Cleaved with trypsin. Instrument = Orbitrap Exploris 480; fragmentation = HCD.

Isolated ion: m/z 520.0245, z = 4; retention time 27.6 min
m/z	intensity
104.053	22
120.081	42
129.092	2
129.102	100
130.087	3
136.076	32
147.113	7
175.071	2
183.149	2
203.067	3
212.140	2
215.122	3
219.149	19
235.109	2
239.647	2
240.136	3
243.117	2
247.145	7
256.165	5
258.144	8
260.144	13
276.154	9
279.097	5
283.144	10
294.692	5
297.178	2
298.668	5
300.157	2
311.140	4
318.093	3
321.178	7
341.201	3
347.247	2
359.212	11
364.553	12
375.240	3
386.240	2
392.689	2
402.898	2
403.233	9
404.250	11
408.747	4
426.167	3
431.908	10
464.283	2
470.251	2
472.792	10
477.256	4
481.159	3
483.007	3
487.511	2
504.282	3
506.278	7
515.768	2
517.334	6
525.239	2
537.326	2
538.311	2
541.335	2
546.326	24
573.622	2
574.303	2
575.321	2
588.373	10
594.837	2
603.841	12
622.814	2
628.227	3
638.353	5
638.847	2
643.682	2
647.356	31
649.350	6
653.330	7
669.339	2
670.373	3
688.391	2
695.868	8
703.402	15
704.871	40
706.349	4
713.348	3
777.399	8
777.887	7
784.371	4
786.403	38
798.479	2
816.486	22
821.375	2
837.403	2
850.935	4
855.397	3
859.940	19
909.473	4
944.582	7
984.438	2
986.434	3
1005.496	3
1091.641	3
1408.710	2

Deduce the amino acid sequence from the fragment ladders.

The precursor, m/z 520.0245 with charge state 4+, has neutral mass 2076.069 Da.

y-ion series, C-terminus onward, starting at 19.018 (water plus a proton):
y1 147.113: +128.095 = K
y2 276.154: +129.041 = E
y3 404.250: +128.096 = K
y4 517.334: +113.084 = L/I
y5 588.373: +71.039 = A
y6 703.402: +115.029 = D
y7 816.486: +113.084 = L/I
y8 944.582: +128.096 = K
y9 1091.641: +147.059 = F
MH+ minus the last y ion: 985.44 = a gap, not read here

Start at 1.007 (a proton) and follow the b series from the N-terminus:
b2 260.144: +259.137 = a gap, perhaps K + M
b3 359.212: +99.068 = V
b4 506.278: +147.066 = F
b5 669.339: +163.061 = Y
b6 784.371: +115.032 = D
b8 986.434: +202.063 = a gap, perhaps A + M, or C + V, or D + S

From these steps alone: [gap 259.137]VFYD[gap 202.063]FKLDALKEK. Leu and Ile weigh the same, so both are written L.

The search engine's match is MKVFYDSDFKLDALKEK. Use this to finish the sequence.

MK weighs 259.135, for the gap of 259.137.
SD weighs 202.059, for the gap of 202.063.
Its calculated mass is 2076.060 Da, and the precursor gives 2076.069.

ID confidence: 99%
Identified fragments:
104.053,immonium M
120.081,immonium F
129.102,y_1-H2O+
130.087,y_1-NH3+
136.076,immonium Y
147.113,y_1+
175.071,internal DS-CO
203.067,internal DS
219.149,internal VF-CO
243.117,b_2-NH3+
247.145,internal VF
258.144,y_2-H2O+
260.144,b_2+
276.154,y_2+
279.097,internal YD
283.144,internal FY-CO
294.692,y_5++
300.157,internal LDA
311.140,internal FY
318.093,internal DSD
341.201,b_3-H2O+
359.212,b_3+
364.553,y_9+++
375.240,internal KVF
386.240,y_3-H2O+
392.689,b_6++
402.898,y_10+++
404.250,y_3+
408.747,y_7++
426.167,internal FYD
431.908,y_11+++
464.283,y_8-NH3++
470.251,y_12+++
472.792,y_8++
481.159,internal YDSD
504.282,internal DFKL
506.278,b_4+
515.768,precursor-NH3++++
517.334,y_4+
525.239,internal VFYD
537.326,y_9-H2O++
546.326,y_9++
573.622,y_14+++
588.373,y_5+
594.837,y_10-H2O++
603.841,y_10++
638.353,y_11-H2O++
638.847,y_11-NH3++
647.356,y_11++
649.350,y_16+++
669.339,b_5+
695.868,y_12-H2O++
703.402,y_6+
704.871,y_12++
777.399,y_13-H2O++
777.887,y_13-NH3++
784.371,b_6+
786.403,y_13++
798.479,y_7-H2O+
816.486,y_7+
837.403,b_14++
850.935,y_14-H2O++
859.940,y_14++
909.473,y_15++
944.582,y_8+
986.434,b_8+
1091.641,y_9+